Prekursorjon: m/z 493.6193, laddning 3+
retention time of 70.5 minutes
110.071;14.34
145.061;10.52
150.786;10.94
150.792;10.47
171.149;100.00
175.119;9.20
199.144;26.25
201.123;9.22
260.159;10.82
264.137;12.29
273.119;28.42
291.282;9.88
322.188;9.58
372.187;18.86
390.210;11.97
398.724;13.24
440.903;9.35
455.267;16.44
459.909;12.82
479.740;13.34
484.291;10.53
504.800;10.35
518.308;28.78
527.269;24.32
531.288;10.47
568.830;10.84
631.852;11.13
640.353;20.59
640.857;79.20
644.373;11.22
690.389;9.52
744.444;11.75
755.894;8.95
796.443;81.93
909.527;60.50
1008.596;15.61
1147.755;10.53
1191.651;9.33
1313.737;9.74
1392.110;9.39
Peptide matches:
1) VVSGQVLGVLHGSAR (99%)
Formula: C64H111N21O19
Share of listed intensity explained: 73%
Cleavages seen: 10 of 14
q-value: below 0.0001
Protein: Nicotinate-nucleotide pyrophosphorylase [carboxylating] (CHLRE_02g141200v5, A8J0N3)
Species: Chlamydomonas reinhardtii
Fragment assignments:
110.071;14.34 [imm. H]
145.061;10.52 [int SG]
150.786;10.94 [unassigned]
150.792;10.47 [unassigned]
171.149;100.00 [a2]
175.119;9.20 [y1]
199.144;26.25 [b2]
201.123;9.22 [unassigned]
260.159;10.82 [unassigned]
264.137;12.29 [y5++]
273.119;28.42 [int SGQ]
291.282;9.88 [unassigned]
322.188;9.58 [unassigned]
372.187;18.86 [int VSGQ]
390.210;11.97 [y4]
398.724;13.24 [y8++]
440.903;9.35 [unassigned]
455.267;16.44 [y9++]
459.909;12.82 [unassigned]
479.740;13.34 [unassigned]
484.291;10.53 [unassigned]
504.800;10.35 [y10++]
518.308;28.78 [unassigned]
527.269;24.32 [y5]
531.288;10.47 [unassigned]
568.830;10.84 [y11++]
631.852;11.13 [y13-H2O++]
640.353;20.59 [y6]
640.857;79.20 [y13++]
644.373;11.22 [unassigned]
690.389;9.52 [y14++]
744.444;11.75 [unassigned]
755.894;8.95 [unassigned]
796.443;81.93 [y8]
909.527;60.50 [y9]
1008.596;15.61 [y10]
1147.755;10.53 [unassigned]
1191.651;9.33 [unassigned]
1313.737;9.74 [unassigned]
1392.110;9.39 [unassigned]

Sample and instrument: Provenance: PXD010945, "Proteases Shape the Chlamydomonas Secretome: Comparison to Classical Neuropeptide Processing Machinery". The sample material stems from Chlamydomonas reinhardtii. Sample conditions: material: soluble secretome of mating gametes; extract: SDS-PAGE gel slice, tryptic digest. Proteins were digested with trypsin. Acquired on Orbitrap Fusion.